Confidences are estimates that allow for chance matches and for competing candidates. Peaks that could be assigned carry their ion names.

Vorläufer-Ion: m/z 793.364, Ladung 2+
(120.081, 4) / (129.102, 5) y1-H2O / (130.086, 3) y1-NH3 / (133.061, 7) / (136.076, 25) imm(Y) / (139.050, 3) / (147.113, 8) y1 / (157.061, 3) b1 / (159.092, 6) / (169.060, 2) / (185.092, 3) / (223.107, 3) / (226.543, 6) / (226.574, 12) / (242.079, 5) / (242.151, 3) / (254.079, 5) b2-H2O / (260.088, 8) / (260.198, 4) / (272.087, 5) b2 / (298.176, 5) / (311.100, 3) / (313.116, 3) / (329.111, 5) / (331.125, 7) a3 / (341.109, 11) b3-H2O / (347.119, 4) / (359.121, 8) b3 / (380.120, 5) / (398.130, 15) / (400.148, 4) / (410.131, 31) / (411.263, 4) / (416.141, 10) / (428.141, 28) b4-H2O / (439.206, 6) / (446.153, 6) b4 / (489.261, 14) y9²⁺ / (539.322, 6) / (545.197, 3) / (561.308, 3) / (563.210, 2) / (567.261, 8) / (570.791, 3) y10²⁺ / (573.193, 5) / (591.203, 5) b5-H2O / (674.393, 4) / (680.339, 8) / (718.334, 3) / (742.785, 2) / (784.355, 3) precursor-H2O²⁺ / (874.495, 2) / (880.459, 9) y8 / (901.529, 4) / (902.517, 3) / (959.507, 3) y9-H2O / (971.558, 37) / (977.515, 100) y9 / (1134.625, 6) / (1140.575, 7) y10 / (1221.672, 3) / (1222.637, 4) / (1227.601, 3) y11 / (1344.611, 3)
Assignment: (fo)-QDSSYPQNPAVSHK [weak, 40%]; alternatively something unlisted [weak, 60%]
Observed mass: 1584.713 Da

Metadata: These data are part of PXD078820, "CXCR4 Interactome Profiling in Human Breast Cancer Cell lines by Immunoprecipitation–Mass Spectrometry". The sample originates from Homo sapiens. Recorded for this sample: material: breast cancer cells; treatment: IgG control immunoprecipitation. The peptides result from digestion with trypsin. The peptide ions were fragmented by HCD; the mass spectrometer was Q Exactive HF.